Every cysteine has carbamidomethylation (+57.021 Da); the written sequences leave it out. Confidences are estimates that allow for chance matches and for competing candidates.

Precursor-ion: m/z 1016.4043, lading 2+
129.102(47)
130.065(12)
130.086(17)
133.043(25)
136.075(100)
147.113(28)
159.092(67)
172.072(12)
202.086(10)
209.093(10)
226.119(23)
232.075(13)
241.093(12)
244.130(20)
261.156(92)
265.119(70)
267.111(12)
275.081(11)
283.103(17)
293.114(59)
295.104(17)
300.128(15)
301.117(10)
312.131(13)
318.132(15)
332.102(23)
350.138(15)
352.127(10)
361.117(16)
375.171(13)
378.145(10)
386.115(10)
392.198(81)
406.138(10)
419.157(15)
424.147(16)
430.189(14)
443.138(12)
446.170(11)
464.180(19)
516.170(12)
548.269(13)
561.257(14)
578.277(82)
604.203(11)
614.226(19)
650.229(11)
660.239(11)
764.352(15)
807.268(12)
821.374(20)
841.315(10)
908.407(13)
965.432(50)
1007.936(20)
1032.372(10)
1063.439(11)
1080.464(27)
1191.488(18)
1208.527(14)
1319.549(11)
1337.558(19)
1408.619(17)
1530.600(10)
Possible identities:
1. YEGNCAEQDGSGWWMNK, probability 99%
Modified residues: only the fixed ones; Molecular formula: C86H118N24O30S2; Calculated mass: 2030.7887 Da; Cleavages seen: 15 of 16; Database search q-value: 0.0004; Stretches of unproven order: Y1-E2
Peak annotations:
| m/z | ion |
|---|---|
| 147.113 | y1+ |
| 261.156 | y2+ |
| 392.198 | y3+ |
| 578.277 | y4+ |
| 764.352 | y5+ |
| 821.374 | y6+ |
| 908.407 | y7+ |
| 965.432 | y8+ |
| 1080.464 | y9+ |
| 1208.527 | y10+ |
| 1337.558 | y11+ |
| 1408.619 | y12+ |
| 293.114 | b2+ |
| 350.138 | b3+ |
| 464.180 | b4+ |
| 129.102 | y1-H2O+ |
| 130.086 | y1-NH3+ |
| 244.130 | y2-NH3+ |
| 375.171 | y3-NH3+ |
| 561.257 | y4-NH3+ |
| 1063.439 | y9-NH3+ |
| 1191.488 | y10-NH3+ |
| 1319.549 | y11-H2O+ |
| 446.170 | b4-H2O+ |
| 807.268 | b7-NH3+ |
| 265.119 | a2+ |
| 172.072 | GN internal |
| 232.075 | CA internal |
| 275.081 | NC internal |
| 283.103 | EGN-H2O internal |
| 301.117 | EGN internal |
| 332.102 | GNC internal |
| 361.117 | CAE internal |
| 430.189 | GWW internal |
| 133.043 | imm(C(cam)) |
| 136.075 | imm(Y) |
| 159.092 | imm(W) |

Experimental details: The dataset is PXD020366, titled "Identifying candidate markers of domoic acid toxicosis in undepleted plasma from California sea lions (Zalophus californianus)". Taxonomy: Zalophus californianus. Sample details: material: plasma, undepleted. Enzyme used for proteolysis: trypsin. For these measurements the instrument was Orbitrap Fusion Lumos.